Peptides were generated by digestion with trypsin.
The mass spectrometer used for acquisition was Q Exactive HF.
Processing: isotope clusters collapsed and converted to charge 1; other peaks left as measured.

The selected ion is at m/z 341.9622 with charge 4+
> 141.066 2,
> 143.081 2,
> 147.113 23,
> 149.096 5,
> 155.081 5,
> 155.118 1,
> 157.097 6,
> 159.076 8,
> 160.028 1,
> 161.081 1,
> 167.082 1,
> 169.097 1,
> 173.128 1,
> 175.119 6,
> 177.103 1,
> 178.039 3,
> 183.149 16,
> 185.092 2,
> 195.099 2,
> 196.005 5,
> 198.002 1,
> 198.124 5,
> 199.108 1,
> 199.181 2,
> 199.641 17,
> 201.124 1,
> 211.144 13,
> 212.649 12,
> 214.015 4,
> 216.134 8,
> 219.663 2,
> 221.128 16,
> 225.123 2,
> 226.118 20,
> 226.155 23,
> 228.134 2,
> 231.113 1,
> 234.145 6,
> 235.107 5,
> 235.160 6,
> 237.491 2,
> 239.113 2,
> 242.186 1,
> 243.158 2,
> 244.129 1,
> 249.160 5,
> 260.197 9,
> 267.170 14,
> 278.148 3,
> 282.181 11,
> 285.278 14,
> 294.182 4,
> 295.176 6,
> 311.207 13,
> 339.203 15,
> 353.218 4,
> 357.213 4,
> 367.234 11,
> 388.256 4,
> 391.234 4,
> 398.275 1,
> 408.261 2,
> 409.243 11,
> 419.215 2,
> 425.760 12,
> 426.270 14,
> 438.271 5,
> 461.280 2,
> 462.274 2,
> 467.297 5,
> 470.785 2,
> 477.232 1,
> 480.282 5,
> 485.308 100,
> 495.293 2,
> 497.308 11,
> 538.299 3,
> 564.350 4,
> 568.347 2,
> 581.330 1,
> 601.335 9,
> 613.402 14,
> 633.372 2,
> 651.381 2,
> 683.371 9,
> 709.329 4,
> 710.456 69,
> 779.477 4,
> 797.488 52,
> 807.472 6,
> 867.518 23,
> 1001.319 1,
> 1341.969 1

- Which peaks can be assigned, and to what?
    141.066 internal AS-18
  143.081 internal AA
  147.113 y1
  155.081 internal PG
  157.097 b3^2+
  159.076 internal AS
  167.082 internal SP-18
  183.149 internal PL-28
  185.092 internal SP
  198.124 b2-18
  199.108 b2-17
  211.144 internal PL
  216.134 b2
  226.118 internal PGA
  226.155 internal KP
  237.491 y7^3+
  242.186 y2-18
  243.158 y5^2+
  249.160 b5^2+
  260.197 y2
  282.181 internal PLA
  294.182 b9^3+
  295.176 b3-18
  339.203 internal PGAL
  353.218 internal PLAA
  388.256 y4
  398.275 a4
  408.261 b4-18
  409.243 b4-17
  425.760 y9-18^2+
  426.270 b4
  461.280 y10-18^2+
  480.282 b5-17
  485.308 y5
  497.308 b5
  564.350 internal PKPGAL
  568.347 b6
  613.402 y6
  710.456 y7
  779.477 y8-18
  797.488 y8

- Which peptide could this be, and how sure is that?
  {"SKPLAASPKPGALK": "99%"}

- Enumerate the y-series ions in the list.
  y1, y2, y4, y5, y6, y7 and y8.